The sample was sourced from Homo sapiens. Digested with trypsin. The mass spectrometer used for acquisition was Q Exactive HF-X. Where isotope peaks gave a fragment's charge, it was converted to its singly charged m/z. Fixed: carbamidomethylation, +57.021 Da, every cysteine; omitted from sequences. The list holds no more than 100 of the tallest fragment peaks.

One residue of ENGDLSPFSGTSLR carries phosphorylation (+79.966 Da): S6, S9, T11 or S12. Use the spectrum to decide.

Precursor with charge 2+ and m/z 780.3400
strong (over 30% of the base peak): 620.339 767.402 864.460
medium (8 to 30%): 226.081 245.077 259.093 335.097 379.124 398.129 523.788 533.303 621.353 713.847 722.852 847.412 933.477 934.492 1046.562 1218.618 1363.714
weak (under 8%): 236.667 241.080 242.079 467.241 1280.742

Modification at S6 explains y6 at 620.339, y7 at 767.402 and y8 at 864.460; modification at S9 does not. There is a fit between y6 at 620.339, y7 at 767.402 and y8 at 864.460 and S6, and none between y6 at 620.339, y7 at 767.402 and y8 at 864.460 and T11. Ion(s) y6 at 620.339, y7 at 767.402 and y8 at 864.460: match for S6, no match for S12. Site assignment: S6 (ENGDLS[+79.9663]PFSGTSLR).

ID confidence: almost certain, 99%
Ions assigned: 226.08 is b2-H2O, 398.13 is b4-H2O, 467.24 is y9-H3PO4²⁺, 523.79 is y10-H3PO4²⁺, 533.30 is y5, 620.34 is y6, 767.40 is y7, 864.46 is y8, 933.48 is y9-H3PO4, 1046.56 is y10-H3PO4, 1218.62 is y12-H3PO4